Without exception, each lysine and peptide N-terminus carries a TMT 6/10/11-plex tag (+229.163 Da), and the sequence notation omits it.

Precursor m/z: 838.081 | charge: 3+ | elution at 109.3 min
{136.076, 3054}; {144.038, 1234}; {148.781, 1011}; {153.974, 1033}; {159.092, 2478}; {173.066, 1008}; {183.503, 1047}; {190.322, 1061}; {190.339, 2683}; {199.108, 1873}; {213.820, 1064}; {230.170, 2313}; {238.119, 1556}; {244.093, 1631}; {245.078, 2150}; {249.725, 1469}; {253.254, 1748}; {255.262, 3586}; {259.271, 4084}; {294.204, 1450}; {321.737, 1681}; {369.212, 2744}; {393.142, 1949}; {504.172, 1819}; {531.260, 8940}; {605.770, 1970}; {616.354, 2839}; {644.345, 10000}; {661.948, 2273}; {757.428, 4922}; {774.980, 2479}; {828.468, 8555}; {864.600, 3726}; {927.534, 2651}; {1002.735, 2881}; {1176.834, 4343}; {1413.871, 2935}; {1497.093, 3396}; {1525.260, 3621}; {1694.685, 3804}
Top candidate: EGDIIAVPTGIVFWMYNDQD
Assignment confidence: high, 90%
Runners-up: -
Elemental formula: C112[13C]4H171N24[15N]O35S; Calculated mass: 2511.2195 Da; Matched intensity: 47%; Bond coverage: 5 of 19; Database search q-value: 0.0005; Neutral mass: 2511.221 Da; Stretches of unproven order: E1-D3, P8-D20
Peak annotations: 136.076 = imm Y | 159.092 = imm W | 230.170 = cleaved tag | 244.093 = y2-H2O | 245.078 = y2-NH3 | 369.212 = internal AVPT | 393.142 = internal YND | 531.260 = b3 | 616.354 = a4 | 644.345 = b4 | 757.428 = b5 | 828.468 = b6 | 927.534 = b7

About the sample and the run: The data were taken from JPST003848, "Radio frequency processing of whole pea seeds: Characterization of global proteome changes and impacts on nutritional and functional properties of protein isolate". Source species: Lathyrus oleraceus subsp. oleraceus. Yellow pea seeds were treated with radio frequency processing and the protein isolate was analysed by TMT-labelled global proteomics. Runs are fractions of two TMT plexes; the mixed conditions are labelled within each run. Protease for the digest: trypsin. Spectra from Q Exactive.